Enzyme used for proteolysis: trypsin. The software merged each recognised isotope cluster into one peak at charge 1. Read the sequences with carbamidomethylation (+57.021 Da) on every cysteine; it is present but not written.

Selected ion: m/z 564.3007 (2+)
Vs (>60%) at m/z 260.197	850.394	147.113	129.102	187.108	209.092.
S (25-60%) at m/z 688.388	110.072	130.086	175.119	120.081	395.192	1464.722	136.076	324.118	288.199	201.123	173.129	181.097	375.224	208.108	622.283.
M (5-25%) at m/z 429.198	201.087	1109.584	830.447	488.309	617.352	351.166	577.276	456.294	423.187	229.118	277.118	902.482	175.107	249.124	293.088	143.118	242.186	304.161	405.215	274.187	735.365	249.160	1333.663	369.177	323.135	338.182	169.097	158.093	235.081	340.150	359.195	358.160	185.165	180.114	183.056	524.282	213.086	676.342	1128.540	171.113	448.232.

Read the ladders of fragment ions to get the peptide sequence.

The precursor appears at m/z 564.3007 with charge 2+; its neutral mass is 1126.587 Da.

Starting from water plus a proton (19.018), the y series reads from the C-terminus:
y1 147.113: +128.095 = K
y2 260.197: +113.084 = L/I
y3 375.224: +115.027 = D
y4 488.309: +113.085 = L/I
y5 617.352: +129.043 = E
y6 688.388: +71.036 = A
y8 902.482: +214.094 = a gap consistent with D + V
MH+ exceeds the last y ion by 225.11, corresponding to a gap consistent with P + Q

These steps get as far as [gap 225.11][gap 214.094]AELDLK, leaving the gaps open. L = Leu or Ile.

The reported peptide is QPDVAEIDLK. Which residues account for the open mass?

225.11 = QP (calculated 225.111)
214.094 = DV (calculated 214.095)
Its calculated mass is 1126.587 Da, and the precursor gives 1126.587.

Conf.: near certain, 99%
Peak labels:
  260.20 y2
  850.39 b8-18
  147.11 y1
  129.10 y1-18
  209.09 b2-17
  688.39 y6
  130.09 y1-17
  324.12 b3-17
  375.22 y3
  208.11 b2-18
  622.28 b6-18
  429.20 int AEID
  488.31 y4
  617.35 y5
  423.19 b4-17
  902.48 y8
  242.19 y2-18
  735.37 b7-18
  323.14 b3-18
  340.15 int EID-18
  358.16 int EID